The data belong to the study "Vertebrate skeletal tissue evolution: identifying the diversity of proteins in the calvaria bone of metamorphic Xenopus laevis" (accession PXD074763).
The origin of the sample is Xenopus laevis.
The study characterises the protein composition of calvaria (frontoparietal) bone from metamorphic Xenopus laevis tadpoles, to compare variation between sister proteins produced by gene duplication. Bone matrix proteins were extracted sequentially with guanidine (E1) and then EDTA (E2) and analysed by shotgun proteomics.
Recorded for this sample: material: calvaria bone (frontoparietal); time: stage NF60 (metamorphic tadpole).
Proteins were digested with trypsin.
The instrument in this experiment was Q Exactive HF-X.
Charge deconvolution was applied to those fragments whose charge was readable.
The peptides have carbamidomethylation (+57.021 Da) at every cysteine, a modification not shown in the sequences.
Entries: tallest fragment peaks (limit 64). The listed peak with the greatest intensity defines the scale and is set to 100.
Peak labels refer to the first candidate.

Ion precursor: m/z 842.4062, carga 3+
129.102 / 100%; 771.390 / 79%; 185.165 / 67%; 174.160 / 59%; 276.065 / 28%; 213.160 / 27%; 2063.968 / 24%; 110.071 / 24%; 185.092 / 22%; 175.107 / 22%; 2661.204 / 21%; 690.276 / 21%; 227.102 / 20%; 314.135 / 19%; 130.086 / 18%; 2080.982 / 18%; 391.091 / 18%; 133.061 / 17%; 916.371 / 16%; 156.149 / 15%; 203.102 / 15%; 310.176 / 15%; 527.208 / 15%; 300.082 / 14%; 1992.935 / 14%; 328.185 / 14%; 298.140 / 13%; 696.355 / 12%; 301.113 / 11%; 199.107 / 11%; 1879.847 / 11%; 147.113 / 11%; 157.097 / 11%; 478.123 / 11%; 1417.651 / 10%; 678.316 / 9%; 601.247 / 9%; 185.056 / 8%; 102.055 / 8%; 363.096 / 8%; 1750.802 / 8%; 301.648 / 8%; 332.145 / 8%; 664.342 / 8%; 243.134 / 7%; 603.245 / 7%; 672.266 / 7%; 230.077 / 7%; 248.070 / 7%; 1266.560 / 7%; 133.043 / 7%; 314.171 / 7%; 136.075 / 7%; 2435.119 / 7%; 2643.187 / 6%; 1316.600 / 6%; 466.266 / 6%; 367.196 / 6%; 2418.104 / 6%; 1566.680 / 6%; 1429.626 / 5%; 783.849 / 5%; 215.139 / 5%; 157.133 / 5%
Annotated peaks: E immonium = 102.055, H immonium = 110.071, y1-H2O = 129.102, y1-NH3 = 130.086, Y immonium = 136.075, y1 = 147.113, a2 = 175.107, b2-H2O = 185.092, b2 = 203.102, y2 = 310.176, b3-H2O = 314.135, b3 = 332.145, y4 = 466.266, y6 = 696.355, y11 = 1316.600, y12 = 1417.651, y18-NH3 = 2063.968, y18 = 2080.982
Rank 1: TTELGEIHNLTTDEQFTEGVYK, probability 90%
Modifications: none
Precursor error: -0.1 ppm
Bond coverage: 9 of 21
Residues the ladder does not order: G5-L10, T12-F16, T17-E18, G19-V20